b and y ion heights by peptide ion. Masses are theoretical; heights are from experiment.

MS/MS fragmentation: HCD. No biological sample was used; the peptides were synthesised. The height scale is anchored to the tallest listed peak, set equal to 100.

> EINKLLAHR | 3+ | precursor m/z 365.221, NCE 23
156.593	5	y2++
175.119	12	y1
192.111	9	y3++
248.653	9	y4++
305.195	4	y5++
312.178	30	y2
356.224	3	b6++
369.243	10	y6++
383.215	100	y3
426.264	42	y7++
460.272	3	b8++
482.806	9	y8++
485.272	3	b4
496.299	30	y4
598.356	6	b5
609.383	9	y5

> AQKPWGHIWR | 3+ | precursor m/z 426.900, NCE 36
110.071	43	imm H
175.119	47	y1
200.103	14	b2
306.174	20	y4++
334.685	4	y5++
361.198	43	y2
427.725	13	y6++
474.282	52	y3
476.251	29	y7++
540.299	6	y8++
611.341	21	y4
668.363	100	y5
854.442	83	y6
951.495	51	y7

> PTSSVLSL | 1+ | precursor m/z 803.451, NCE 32
199.108	39	b2
219.134	6	y2
286.140	47	b3
332.218	8	y3
373.172	100	b4
472.240	93	b5
585.324	43	b6
672.356	12	b7

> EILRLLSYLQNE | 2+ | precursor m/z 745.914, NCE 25
148.060	11	y1
243.134	8	b2
262.103	95	y2
390.162	46	y3
413.263	1	b7++
494.795	12	b8++
503.246	32	y4
512.319	9	b4
551.337	13	b9++
615.366	14	b10++
624.851	2	y10++
625.403	12	b5
666.309	11	y5
672.388	15	b11++
738.487	91	b6
753.341	16	y6
825.519	39	b7
866.425	2	y7
979.509	1	y8
988.583	94	b8
1101.667	100	b9
1135.611	4	y9
1229.725	84	b10
1248.695	4	y10
1343.768	2	b11

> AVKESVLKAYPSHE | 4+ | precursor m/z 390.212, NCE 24
148.060	11	y1
171.113	29	b2
235.106	36	y4++
258.145	5	b5++
285.119	25	y2
372.151	29	y3
416.203	22	y7++
428.269	22	b8++
463.245	56	y12+++
463.787	13	b9++
469.204	100	y4
470.930	75	b13+++
472.745	65	y8++
496.268	62	y13+++
515.282	35	b5
522.280	9	y9++
545.319	16	b10++
565.796	9	y10++
630.317	24	y11++
632.267	22	y5
694.364	13	y12++
703.305	40	y6
831.400	7	y7